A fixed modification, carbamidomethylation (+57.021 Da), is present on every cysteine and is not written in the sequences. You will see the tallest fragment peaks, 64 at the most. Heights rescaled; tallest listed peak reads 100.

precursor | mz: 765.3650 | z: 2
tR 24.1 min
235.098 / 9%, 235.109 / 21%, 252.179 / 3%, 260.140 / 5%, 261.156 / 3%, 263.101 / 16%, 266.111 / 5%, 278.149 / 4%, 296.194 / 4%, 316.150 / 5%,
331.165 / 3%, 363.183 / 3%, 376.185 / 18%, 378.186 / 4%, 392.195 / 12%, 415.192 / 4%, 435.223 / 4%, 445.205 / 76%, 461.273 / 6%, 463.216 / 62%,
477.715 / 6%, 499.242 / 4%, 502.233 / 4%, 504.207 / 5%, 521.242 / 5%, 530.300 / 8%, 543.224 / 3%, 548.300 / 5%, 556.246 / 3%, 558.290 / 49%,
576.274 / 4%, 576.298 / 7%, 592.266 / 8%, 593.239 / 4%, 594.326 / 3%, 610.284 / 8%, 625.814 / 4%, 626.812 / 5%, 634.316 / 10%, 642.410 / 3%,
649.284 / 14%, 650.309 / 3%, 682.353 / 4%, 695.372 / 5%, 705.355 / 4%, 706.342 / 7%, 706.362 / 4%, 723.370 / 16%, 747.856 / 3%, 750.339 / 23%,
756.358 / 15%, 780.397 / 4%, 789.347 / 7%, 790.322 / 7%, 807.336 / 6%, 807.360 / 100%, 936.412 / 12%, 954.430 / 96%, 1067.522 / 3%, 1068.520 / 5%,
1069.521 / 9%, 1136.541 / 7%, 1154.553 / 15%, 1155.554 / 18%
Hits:
* DFLSLFGTQENMK	confident
PTMs: none
Chemical formula: C68H104N16O22S
Share of listed intensity explained: 82%
Backbone bonds with an ion: 10 of 12
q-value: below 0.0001
From protein: Efflux transporter, RND family, MFP subunit (Amuc_2029, B2UP68)
Measured neutral mass: 1528.715 Da
Ions assigned: 807.360 (y7) | 954.430 (y8) | 445.205 (b4-H2O) | 463.216 (b4) | 558.290 (b5-H2O) | 750.339 (y6) | 235.109 (a2) | 1155.554 (y10 isotope) | 376.185 (b3) | 723.370 (b6) | 263.101 (b2) | 756.358 (precursor-H2O^2+) | 1154.553 (y10) | 649.284 (y5) | 936.412 (y8-H2O) | 392.195 (y3) | 634.316 (y11^2+) | 790.322 (y7-NH3) | 576.298 (b5) | 1136.541 (y10-H2O) | 789.347 (y7-H2O) | 477.715 (y8^2+) | 461.273 (int(FLSL)) | 695.372 (a6) | 504.207 (y4-NH3) | 260.140 (y2-H2O) | 521.242 (y4) | 780.397 (b7) | 625.814 (y11-NH3^2+) | 278.149 (y2) | 435.223 (a4) | 705.355 (b6-H2O) | 1067.522 (y9) | 261.156 (int(FL))

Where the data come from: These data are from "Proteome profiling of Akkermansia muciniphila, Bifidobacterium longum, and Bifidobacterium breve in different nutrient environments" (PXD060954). The origin of the sample is Akkermansia muciniphila ATCC BAA-835. Digestion protease: trypsin. The instrument in this experiment was timsTOF Pro.